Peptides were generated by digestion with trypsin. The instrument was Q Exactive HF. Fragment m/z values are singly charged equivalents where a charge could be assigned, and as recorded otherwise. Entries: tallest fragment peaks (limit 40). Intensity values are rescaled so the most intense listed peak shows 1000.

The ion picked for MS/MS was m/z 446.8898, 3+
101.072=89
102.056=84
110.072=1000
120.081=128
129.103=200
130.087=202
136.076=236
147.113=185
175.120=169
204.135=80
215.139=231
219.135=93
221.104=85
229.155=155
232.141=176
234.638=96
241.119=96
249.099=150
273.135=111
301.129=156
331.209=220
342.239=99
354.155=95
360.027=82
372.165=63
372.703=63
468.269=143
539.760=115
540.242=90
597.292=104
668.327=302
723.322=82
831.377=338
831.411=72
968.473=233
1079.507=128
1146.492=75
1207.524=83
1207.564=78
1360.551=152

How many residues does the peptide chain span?
The peptide is 11 residues long.

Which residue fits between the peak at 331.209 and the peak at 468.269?
The step is 137.060; histidine (H) has residue mass 137.059 and matches it.

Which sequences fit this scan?
* LEQHYAEHVGR (prob. 99%)

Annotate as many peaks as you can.
101.072 (imm(Q)) | 102.056 (imm(E)) | 110.072 (imm(H)) | 136.076 (imm(Y)) | 175.120 (y1) | 215.139 (a2) | 232.141 (y2) | 234.638 (y4^2) | 273.135 (int HY-CO) | 301.129 (int HY) | 331.209 (y3) | 372.165 (int HYA) | 468.269 (y4) | 539.760 (y9-H2O^2) | 831.411 (y7) | 968.473 (y8) | 1079.507 (y9-NH3) | 1207.564 (y10-H2O)

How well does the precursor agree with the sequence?
Calculated m/z 446.8898 implies an error of -0.1 ppm.

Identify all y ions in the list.
y1, y2, y3, y4, y7 and y8.

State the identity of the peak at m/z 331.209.
Peak m/z 331.209 -> y3: the last 3 residues (VGR), charge 1+.

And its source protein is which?
Nucleoside diphosphate kinase (ndkA, A0ABY3Z679), residues 47 to 57.